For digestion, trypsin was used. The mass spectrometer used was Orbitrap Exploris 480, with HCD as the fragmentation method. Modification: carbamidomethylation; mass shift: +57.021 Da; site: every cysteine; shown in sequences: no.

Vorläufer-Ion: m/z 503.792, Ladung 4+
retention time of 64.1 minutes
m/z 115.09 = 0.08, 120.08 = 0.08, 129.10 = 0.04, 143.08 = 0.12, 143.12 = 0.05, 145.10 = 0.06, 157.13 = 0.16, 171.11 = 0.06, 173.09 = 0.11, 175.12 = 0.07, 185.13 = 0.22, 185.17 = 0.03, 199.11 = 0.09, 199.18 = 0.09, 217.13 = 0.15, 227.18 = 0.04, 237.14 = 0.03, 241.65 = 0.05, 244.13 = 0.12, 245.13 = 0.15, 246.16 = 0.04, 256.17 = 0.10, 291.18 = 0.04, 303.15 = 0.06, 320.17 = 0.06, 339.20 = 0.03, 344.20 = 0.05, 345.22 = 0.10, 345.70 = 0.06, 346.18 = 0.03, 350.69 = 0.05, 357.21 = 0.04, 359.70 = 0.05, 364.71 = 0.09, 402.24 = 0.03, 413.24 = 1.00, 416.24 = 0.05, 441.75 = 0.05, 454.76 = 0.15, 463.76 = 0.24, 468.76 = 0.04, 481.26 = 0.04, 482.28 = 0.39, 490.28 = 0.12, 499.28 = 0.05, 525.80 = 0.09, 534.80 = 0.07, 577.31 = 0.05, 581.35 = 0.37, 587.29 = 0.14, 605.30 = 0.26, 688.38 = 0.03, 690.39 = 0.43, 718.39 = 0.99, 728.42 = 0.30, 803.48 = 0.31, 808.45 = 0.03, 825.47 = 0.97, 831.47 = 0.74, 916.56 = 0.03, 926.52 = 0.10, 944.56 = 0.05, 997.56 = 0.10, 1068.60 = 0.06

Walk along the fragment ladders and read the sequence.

The precursor is at m/z 503.792, its charge is 4+, and its neutral mass is 2011.139 Da.

y ladder from the C-terminus, baseline water + proton = 19.018:
y1 175.12: +156.10 = R
y2 246.16: +71.04 = A
y3 345.22: +99.06 = V
y4 482.28: +137.06 = H
y5 581.35: +99.07 = V
y6 728.42: +147.07 = F
y7 825.47: +97.05 = P
y8 926.52: +101.05 = T
y9 997.56: +71.04 = A
y10 1068.60: +71.04 = A
Gap between the last y ion and the whole peptide (MH+): 943.55 = a gap (residues unknown)

Reading the b ions from the N-terminus, with a proton (1.007) as the start:
b2 320.17: +319.16 = perhaps R + Y (order unknown)
b? 605.30: +285.13 = perhaps E + R, or V + W (order unknown)
b? 718.39: +113.09 = L/I
b? 831.47: +113.08 = L/I
b? 944.56: +113.09 = L/I

Reading, N- to C-terminus: [319.16 Da][285.13 Da]LLLAATPFVHVAR (unresolved stretches are given as masses). Mass does not tell L from I, so L stands for either.

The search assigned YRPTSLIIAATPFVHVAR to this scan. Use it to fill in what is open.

The gap of 319.16 is YR, calculated 319.164.
The gap of 285.13 is PTS, calculated 285.132.
Peptide mass: 2011.137 Da (calculated).

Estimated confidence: 99%
Interpreted peaks: y1 +R (175.12) | y2 +A (246.16) | y3 +V (345.22) | y4 +H (482.28) | y4^2+ (241.65) | y5 +V (581.35) | y5^2+ (291.18) | y6 +F (728.42) | y6^2+ (364.71) | y7 +P (825.47) | y7^2+ (413.24) | y8 +T (926.52) | y8^2+ (463.76) | y9 +A (997.56) | y9^2+ (499.28) | y10 +A (1068.60) | y10^2+ (534.80) | b2 +YR (320.17) | b5 +PTS (605.30) | b6 +L (718.39) | b6^2+ (359.70) | b7 +I (831.47) | b7^2+ (416.24) | b8 +I (944.56) | y7-NH3 (808.45) | y8-H2O^2+ (454.76) | y9-H2O^2+ (490.28) | y10-H2O^2+ (525.80) | b2-NH3 (303.15) | b5-H2O (587.29) | b6-H2O^2+ (350.69) | a5 (577.31) | a6 (690.39) | a7 (803.48) | a8 (916.56) | internal-AA-CO (115.09) | internal-AA (143.08) | internal-VA-CO (143.12) | internal-AT-CO (145.10) | internal-IA-CO (157.13) | internal-VA (171.11) | internal-AT (173.09) | internal-IA (185.13) | internal-PT (199.11) | internal-LI-CO (199.18) | internal-PF-CO (217.13) | internal-LI (227.18) | internal-VH (237.14) | internal-AAT (244.13) | internal-PF (245.13) | internal-IAA (256.17) | internal-PFV (344.20) | internal-TPF (346.18) | internal-IAAT (357.21) | internal-PFVH (481.26) | F immonium (120.08)